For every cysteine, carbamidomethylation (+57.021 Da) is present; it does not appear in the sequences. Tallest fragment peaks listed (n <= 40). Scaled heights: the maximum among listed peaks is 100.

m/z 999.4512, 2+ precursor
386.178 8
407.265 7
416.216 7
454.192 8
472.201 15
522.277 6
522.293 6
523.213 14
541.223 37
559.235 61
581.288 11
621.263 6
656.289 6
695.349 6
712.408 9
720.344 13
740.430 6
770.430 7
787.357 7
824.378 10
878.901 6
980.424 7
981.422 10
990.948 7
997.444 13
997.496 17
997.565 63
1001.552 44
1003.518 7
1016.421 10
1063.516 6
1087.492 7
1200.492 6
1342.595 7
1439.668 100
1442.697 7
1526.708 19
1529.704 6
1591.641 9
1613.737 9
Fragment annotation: 1439.668 y13 | 559.235 b6 | 541.223 b6-18 | 1526.708 y14 | 472.201 b5 | 720.344 y13^2 | 824.378 b9 | 1591.641 b16 | 1613.737 y15 | 454.192 b5-18 | 1087.492 y9 | 407.265 y3 | 990.948 precursor-17^2 | 980.424 b11-18 | 656.289 b7 | 1200.492 b13 | 522.293 y4
Peptide matches:
- PAESSSPPASSSDFEDLFK [99%]
Calculated monoisotopic mass: 1996.8902 Da
Precursor mass error: -1.2 ppm
Explained intensity: 54%
Bonds covered: 9 of 18
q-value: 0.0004
Observed mass: 1996.888 Da
Order not fixed by the main ion series: P1-S4, P8-A9, S11-D13, F14-E15, L17-K19

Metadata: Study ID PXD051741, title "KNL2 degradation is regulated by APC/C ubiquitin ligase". The origin of the sample is Arabidopsis thaliana. Experimental condition: extract: IgG bead affinity purification, in-gel tryptic digest. The proteins were cleaved with trypsin. Instrument of acquisition: maXis.